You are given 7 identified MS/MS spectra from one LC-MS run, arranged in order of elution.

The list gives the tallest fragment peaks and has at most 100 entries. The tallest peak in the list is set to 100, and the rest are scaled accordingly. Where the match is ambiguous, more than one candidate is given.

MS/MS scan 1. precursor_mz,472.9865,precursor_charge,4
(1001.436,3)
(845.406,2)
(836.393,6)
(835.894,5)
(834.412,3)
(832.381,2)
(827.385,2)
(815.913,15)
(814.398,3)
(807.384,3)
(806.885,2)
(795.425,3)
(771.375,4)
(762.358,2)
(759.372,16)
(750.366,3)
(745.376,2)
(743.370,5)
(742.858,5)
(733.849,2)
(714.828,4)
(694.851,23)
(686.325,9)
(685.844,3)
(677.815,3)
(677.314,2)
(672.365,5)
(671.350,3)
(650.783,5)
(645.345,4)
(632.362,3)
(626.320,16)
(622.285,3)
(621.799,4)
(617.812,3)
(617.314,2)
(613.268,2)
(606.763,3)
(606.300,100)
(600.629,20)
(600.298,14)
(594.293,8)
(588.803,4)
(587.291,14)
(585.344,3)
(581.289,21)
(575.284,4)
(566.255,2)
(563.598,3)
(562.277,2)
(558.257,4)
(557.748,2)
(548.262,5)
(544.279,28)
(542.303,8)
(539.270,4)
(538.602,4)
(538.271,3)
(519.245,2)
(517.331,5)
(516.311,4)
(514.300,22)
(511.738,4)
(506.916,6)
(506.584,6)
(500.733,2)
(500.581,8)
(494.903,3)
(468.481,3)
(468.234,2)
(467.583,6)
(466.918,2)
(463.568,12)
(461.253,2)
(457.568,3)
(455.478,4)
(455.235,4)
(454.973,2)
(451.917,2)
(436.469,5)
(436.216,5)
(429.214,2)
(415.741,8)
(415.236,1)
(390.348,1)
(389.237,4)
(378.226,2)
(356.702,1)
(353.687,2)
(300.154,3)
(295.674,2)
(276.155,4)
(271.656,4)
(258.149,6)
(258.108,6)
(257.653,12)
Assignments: 258.108 b3; 276.155 y2; 300.154 int(GEL); 389.237 y3; 454.973 y15^4; 463.568 y11^3; 468.234 p-H2O^4; 468.481 p-NH3^4; 506.584 y12^3; 506.916 y12^3 M+1; 517.331 y4; 544.279 y13^3; 587.291 y14^3; 588.803 y9-H2O^2; 606.300 y15^3; 617.314 y10-H2O^2; 617.812 y10-NH3^2; 626.320 y10^2; 632.362 y5; 685.844 y11-H2O^2; 694.851 y11^2; 750.366 y12-H2O^2; 759.372 y12^2; 795.425 y6; 806.885 b14^2; 807.384 b14^2 M+1; 815.913 y13^2
Candidate peptides:
- AGELEHGRNEYDKLEK at M+1 (prob. 0.99)
Modified residues: none; Protein: Adventurous-gliding motility protein Z (aglZ, Q1D823); Position in protein: 333-348; Precursor neutral mass: 1887.917 Da (M+1 peak)

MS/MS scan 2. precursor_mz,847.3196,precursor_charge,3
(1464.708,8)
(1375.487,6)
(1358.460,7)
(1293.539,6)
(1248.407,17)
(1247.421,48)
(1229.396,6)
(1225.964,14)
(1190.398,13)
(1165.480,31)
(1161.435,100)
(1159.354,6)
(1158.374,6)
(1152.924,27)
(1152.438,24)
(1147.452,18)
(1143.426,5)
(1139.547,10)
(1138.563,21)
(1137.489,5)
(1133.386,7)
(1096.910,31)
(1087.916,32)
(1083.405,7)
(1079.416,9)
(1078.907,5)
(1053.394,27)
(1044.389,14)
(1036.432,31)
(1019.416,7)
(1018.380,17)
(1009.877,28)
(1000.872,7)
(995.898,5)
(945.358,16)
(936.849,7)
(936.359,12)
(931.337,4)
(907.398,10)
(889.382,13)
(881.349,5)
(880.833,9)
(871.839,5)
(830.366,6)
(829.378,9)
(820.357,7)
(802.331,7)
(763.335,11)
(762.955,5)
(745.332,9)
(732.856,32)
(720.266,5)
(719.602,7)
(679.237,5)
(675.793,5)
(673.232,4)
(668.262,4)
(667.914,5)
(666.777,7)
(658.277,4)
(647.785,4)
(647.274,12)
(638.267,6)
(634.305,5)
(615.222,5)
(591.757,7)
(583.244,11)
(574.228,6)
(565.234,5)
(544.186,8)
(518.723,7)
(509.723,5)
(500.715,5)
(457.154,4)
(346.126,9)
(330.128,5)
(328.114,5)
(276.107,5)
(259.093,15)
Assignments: 259.093 int(EE); 328.114 int(SEE-H2O); 330.128 y3-H2O; 346.126 int(SEE); 509.723 b10-H2O^2; 518.723 b10^2; 574.228 b11-H2O^2; 583.244 b11^2; 634.305 b6; 638.267 b12-H2O^2; 647.274 b12^2; 666.777 b13-H2O^2; 675.793 b13^2; 745.332 b7-H2O; 763.335 b7; 820.357 b8; 871.839 b17-H2O^2; 880.833 b17^2; 889.382 b9-H2O; 907.398 b9; 936.359 b18-H2O^2; 936.849 b18-NH3^2; 945.358 b18^2; 1000.872 b19-H2O^2; 1009.877 b19^2; 1019.416 b10-NH3; 1036.432 b10; 1044.389 b20-H2O^2; 1053.394 b20^2; 1087.916 b21-H2O^2; 1096.910 b21^2; 1133.386 y10; 1137.489 a11; 1147.452 b11-H2O; 1152.438 b22-H2O^2; 1152.924 b22-NH3^2; 1161.435 b22^2; 1165.480 b11; 1190.398 y11; 1225.964 b23^2; 1229.396 y12-H2O; 1247.421 y12; 1293.539 b12; 1358.460 y13-NH3; 1375.487 y13
Candidate peptides:
- EGGFRSEGSEEQGGDSEEESSEEA with a sodium ion in place of a proton (+21.982 Da) (unlocalised) (prob. 0.90)
Protein: Small ribosomal subunit protein bS6 (rpsF, Q1D291); Position in protein: 135-158; Precursor neutral mass: 2538.937 Da

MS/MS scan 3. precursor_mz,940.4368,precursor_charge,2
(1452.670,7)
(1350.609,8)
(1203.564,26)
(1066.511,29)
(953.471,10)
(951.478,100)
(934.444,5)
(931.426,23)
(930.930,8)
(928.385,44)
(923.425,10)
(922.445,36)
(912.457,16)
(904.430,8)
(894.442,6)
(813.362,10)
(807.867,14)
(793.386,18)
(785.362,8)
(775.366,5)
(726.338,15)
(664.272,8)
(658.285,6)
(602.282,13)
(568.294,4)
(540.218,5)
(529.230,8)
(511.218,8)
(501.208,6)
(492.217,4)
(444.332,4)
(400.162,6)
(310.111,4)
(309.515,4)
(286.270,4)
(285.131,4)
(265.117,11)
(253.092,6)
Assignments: 253.092 int(HD); 265.117 b2; 400.162 int(FHD); 501.208 int(TFHD); 511.218 b4-H2O; 529.230 b4; 568.294 y4; 602.282 y10^2; 658.285 b5-H2O; 726.338 y12^2; 785.362 a6; 807.867 y13^2; 813.362 b6; 928.385 b7; 930.930 p-H2O^2; 931.426 p-NH3^2; 934.444 y8-NH3; 951.478 y8; 1066.511 y9; 1203.564 y10; 1350.609 y11
Candidate peptides:
- TYYTFHDPATNHQQR at M+1 (prob. 0.90)
Modified residues: none; Protein: LysM domain protein (MXAN_0563, Q1DEU1); Position in protein: 482-496; Precursor neutral mass: 1878.859 Da (M+1 peak)

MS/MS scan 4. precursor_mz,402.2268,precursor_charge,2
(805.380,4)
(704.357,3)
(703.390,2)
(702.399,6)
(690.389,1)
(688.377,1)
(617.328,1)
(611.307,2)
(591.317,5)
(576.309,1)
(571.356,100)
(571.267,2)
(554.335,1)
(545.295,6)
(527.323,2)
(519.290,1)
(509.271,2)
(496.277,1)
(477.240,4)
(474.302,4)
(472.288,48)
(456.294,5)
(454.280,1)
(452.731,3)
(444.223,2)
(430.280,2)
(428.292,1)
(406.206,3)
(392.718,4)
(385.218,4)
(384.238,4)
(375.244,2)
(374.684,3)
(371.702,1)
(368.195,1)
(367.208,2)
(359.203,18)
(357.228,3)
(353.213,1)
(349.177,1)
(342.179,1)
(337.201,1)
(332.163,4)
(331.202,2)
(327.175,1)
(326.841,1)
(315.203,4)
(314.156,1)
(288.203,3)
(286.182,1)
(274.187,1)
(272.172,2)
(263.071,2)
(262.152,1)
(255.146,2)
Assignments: 255.146 y2-NH3; 272.172 y2; 286.182 y5^2; 314.156 b3-H2O; 332.163 b3; 342.179 y3-NH3; 359.203 y3; 454.280 y4-H2O; 456.294 int(VISR); 472.288 y4; 554.335 y5-NH3; 571.356 y5; 688.377 b6; 702.399 y6
Candidate peptides:
- TMVISRP (prob. 0.99)
Modified residues: none; Precursor error: +2.4 ppm; Protein: Protein phosphatase/cyclic nucleotide-binding domain protein (MXAN_4398, Q1D452); Position in protein: 364-370; Precursor neutral mass: 802.439 Da

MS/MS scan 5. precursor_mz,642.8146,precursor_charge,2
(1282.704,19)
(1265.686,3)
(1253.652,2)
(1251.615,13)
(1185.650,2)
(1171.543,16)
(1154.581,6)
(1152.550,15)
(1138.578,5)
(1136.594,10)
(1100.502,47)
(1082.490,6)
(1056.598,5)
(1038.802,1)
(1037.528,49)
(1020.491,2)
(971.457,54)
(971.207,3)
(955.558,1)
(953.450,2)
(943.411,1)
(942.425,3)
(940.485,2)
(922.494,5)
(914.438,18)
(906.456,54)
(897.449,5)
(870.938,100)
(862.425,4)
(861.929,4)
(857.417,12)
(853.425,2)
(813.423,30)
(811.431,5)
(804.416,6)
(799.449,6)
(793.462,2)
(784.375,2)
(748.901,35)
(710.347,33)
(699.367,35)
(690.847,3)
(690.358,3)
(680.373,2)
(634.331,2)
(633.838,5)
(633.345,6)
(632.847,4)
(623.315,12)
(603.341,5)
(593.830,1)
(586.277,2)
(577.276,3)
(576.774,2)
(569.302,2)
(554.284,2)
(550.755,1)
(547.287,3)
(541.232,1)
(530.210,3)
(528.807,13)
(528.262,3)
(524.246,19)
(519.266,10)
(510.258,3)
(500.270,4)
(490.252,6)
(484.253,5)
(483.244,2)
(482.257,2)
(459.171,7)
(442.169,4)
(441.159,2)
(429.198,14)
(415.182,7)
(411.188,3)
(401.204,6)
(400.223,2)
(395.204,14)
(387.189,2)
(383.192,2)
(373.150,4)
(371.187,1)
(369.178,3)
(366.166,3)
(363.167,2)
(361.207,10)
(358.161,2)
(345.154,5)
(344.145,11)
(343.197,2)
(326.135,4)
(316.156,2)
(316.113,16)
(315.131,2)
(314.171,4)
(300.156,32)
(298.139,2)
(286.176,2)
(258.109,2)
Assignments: 258.109 int(AEG); 286.176 a3; 314.171 b3; 315.131 int(AEGG); 395.204 y3; 524.246 y4; 550.755 y10^2; 586.277 y11^2; 623.315 y5; 710.347 y6; 857.417 y7; 914.438 y8; 953.450 y9-H2O; 971.457 y9; 1082.490 y10-H2O; 1100.502 y10; 1171.543 y11
Candidate peptides:
- LAEGGFSVEGYR (prob. 0.99)
Modified residues: none; Precursor error: +0.0 ppm; Protein: Conserved domain protein (MXAN_3291, Q1D783); Position in protein: 209-220; Precursor neutral mass: 1283.615 Da

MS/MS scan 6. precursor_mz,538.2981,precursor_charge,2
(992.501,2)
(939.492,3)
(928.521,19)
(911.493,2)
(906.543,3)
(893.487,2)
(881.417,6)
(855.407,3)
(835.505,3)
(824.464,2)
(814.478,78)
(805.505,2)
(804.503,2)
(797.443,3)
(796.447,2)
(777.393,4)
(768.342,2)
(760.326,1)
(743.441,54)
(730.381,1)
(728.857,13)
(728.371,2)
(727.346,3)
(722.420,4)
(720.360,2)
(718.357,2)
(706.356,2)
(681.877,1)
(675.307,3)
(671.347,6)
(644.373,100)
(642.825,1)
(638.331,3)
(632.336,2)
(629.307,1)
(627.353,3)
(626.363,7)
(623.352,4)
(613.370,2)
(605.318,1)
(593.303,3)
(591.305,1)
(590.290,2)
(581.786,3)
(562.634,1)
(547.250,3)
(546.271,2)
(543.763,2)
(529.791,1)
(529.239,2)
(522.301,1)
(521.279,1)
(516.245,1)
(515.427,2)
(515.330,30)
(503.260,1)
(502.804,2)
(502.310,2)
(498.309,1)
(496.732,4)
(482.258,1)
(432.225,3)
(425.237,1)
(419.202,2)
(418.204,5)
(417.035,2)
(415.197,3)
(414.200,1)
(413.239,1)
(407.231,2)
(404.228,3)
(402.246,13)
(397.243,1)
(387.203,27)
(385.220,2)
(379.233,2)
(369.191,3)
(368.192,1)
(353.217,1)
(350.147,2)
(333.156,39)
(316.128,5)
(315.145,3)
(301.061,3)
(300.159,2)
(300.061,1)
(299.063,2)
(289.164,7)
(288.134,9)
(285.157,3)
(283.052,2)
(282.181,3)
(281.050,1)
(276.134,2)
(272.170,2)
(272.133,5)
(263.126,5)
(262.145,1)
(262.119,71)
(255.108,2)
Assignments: 262.119 b2; 272.133 y2-NH3; 285.157 int(NAV); 289.164 y2; 315.145 b3-H2O; 316.128 b3-NH3; 333.156 b3; 385.220 y3-NH3; 402.246 y3; 404.228 a4; 413.239 int(AVEL); 414.200 int(NAVE); 415.197 b4-NH3; 432.225 b4; 498.309 y4-NH3; 515.330 y4; 626.363 y5-H2O; 644.373 y5; 743.441 y6; 814.478 y7; 911.493 y8-NH3; 928.521 y8
Candidate peptides:
- FNAVELLNR (prob. 0.99)
Modified residues: none; Precursor error: -0.5 ppm; Protein: histidine kinase (MXAN_4640, Q1D3G7); Position in protein: 669-677; Precursor neutral mass: 1074.582 Da

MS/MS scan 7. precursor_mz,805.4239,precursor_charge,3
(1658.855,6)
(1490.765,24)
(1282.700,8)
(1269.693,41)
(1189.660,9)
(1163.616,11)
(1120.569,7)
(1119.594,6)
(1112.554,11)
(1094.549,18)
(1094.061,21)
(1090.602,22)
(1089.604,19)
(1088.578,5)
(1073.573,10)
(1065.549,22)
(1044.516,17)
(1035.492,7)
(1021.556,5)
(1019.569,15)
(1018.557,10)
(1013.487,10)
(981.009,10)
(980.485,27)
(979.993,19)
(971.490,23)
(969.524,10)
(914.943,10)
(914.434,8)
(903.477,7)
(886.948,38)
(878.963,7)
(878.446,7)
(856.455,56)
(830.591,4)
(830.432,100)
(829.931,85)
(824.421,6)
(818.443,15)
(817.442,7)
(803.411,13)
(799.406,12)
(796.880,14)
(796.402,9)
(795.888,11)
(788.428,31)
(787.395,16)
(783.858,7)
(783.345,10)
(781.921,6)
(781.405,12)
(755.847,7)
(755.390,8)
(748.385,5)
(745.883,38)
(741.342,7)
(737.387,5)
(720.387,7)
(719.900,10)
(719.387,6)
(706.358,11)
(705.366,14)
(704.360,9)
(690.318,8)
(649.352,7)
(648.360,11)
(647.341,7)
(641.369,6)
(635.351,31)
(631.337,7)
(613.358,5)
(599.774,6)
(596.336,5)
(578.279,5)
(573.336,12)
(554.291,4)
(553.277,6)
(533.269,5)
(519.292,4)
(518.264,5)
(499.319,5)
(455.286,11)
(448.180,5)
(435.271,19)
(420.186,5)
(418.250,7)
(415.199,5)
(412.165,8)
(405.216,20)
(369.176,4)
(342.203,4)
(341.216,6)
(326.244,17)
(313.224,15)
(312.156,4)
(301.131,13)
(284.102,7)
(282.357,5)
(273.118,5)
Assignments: 326.244 b3; 342.203 int(LVE); 415.199 int(VEW); 455.286 b4; 573.336 y5; 641.369 b5; 745.883 y14^2; 781.405 y15^2; 799.406 p-NH3^3; 829.931 y16^2; 830.432 y16^2 M+1; 856.455 y8; 878.446 y17-NH3^2; 886.948 y17^2; 971.490 b18^2; 979.993 y18^2; 1044.516 y19^2; 1088.578 y10-H2O; 1094.061 y20^2; 1163.616 y11; 1490.765 y14; 1658.855 y16
Candidate peptides:
- LLVEWNPAPTEGHLPADTLPSR at M+1 (prob. 0.99)
Modified residues: none; Protein: Phenolphthiocerol/phthiocerol polyketide synthase subunit E (MXAN_4001, Q1D592); Position in protein: 2707-2728; Precursor neutral mass: 2413.250 Da (M+1 peak)

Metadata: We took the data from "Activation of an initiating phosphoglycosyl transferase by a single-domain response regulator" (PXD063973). In terms of species, the sample is from Myxococcus xanthus DK 1622. Experimental condition: strain: DK1622 background; material: cells. Peptides were produced with trypsin as the protease. Which instrument and fragmentation? Orbitrap Exploris 480 and HCD.